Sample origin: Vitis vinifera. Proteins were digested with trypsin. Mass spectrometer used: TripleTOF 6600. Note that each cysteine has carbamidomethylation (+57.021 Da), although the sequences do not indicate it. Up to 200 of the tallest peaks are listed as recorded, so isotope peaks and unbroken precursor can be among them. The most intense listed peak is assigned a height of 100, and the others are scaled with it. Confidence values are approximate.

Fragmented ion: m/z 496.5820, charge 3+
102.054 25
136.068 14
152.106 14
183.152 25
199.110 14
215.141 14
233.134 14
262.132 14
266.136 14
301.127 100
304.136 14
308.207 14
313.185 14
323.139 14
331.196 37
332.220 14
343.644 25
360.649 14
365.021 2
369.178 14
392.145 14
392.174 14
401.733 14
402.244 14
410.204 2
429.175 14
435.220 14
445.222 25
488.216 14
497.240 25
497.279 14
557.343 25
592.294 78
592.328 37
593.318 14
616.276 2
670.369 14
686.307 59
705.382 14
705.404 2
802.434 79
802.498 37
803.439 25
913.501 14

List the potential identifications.
* YHQQEPIFNPSK (confidence 0.99)

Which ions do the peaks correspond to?
ion	m/z
immonium E	102.054
b2	301.127
y3-H2O	313.185
y3	331.196
b5^2	343.644
b6^2	392.174
y7^2	401.733
b3	429.175
y4	445.222
y5	592.294
b5	686.307
y6	705.382
y7	802.434
y7 13C	803.439
y8-H2O	913.501

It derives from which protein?
Peptidase A1 domain-containing protein (VitviT2T_004945, A0ABY9BSL6), residues 174 to 185; number of other genes with the same peptide: 2.

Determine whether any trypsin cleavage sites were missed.
None.